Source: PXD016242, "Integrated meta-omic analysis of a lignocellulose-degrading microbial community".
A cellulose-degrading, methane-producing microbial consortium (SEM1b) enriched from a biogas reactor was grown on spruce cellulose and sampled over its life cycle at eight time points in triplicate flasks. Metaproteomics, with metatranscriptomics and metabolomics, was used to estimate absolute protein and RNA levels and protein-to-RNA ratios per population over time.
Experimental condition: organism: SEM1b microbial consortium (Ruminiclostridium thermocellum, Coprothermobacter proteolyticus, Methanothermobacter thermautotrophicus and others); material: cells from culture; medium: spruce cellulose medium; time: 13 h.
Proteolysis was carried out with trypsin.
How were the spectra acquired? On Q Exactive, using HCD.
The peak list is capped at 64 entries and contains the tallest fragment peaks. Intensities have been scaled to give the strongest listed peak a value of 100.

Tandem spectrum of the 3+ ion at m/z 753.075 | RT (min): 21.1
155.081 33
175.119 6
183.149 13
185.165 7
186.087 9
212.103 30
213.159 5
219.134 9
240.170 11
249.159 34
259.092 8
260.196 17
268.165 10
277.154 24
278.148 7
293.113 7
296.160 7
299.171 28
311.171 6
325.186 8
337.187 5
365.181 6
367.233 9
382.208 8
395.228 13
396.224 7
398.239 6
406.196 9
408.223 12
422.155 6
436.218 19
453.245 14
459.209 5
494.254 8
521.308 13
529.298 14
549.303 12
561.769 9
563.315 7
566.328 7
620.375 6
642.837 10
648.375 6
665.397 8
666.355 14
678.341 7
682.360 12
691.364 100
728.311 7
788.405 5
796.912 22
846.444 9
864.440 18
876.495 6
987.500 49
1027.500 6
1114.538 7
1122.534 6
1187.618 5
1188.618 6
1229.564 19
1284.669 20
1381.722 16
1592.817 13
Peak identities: 260.196 y2 | 529.298 y5 | 666.355 y6 | 987.500 y9 | 494.254 y9 2+ | 1187.618 y11 | 1284.669 y12 | 642.837 y12 2+ | 1381.722 y13 | 691.364 y13 2+ | 1592.817 y15 | 796.912 y15 2+ | 846.444 y16 2+ | 155.081 b2 | 268.165 b3 | 382.208 b4 | 453.245 b5 | 566.328 b6 | 665.397 b7 | 876.495 b9 | 682.360 y13-H2O 2+ | 788.405 y15-NH3 2+ | 365.181 b4-NH3 | 436.218 b5-NH3 | 549.303 b6-NH3 | 648.375 b7-NH3 | 240.170 a3 | 185.165 int IV-CO | 186.087 int NA | 212.103 int PN | 213.159 int IV | 278.148 int PPT-H2O | 296.160 int PPT | 299.171 int INA | 311.171 int VPN | 325.186 int PIN | 395.228 int PPTV | 396.224 int PINA | 398.239 int NAIV | 408.223 int VPNP | 459.209 int PSHH | 1188.618 y11 isotope
Ranked matches: {"GPINAIVPNPPTVPSHHGPDLK": "firm, 99%"}
Modified residues: none
Molecular formula: C102H161N29O29
Theoretical neutral mass: 2256.2015 Da
Explained intensity: 72%
Protein match: Glyceraldehyde-3-phosphate dehydrogenase (gap, O27090)
Observed mass: 2256.203 Da